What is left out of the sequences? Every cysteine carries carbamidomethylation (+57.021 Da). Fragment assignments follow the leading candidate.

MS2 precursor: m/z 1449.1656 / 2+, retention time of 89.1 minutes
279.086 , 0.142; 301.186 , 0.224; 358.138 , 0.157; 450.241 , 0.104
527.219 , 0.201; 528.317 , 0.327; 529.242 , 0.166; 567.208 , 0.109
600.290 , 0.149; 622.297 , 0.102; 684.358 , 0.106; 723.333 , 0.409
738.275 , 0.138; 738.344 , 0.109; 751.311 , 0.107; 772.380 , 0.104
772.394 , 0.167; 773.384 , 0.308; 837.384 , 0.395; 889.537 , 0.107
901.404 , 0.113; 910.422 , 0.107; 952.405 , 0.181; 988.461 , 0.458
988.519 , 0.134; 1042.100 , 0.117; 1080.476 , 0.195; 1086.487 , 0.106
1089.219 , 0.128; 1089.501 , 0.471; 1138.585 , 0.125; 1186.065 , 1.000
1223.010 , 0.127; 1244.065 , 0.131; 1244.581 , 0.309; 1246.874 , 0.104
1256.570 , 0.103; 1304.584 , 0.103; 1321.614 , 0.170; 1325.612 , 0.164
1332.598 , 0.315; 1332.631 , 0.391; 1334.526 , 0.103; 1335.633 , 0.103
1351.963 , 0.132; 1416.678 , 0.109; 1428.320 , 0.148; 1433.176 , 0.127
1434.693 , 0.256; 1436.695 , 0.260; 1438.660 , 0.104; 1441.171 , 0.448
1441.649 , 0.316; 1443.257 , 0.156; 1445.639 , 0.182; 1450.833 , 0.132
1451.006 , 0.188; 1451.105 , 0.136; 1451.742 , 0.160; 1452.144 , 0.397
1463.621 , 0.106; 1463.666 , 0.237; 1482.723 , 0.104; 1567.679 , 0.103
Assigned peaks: none made
Match: none found
Measured neutral mass: 2896.317 Da

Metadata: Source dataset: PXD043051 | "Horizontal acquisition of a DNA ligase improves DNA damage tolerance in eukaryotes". This sample is of Adineta vaga origin. Recorded for this sample: material: whole animal soluble protein extract. Enzyme: trypsin. Instrument used: timsTOF Pro.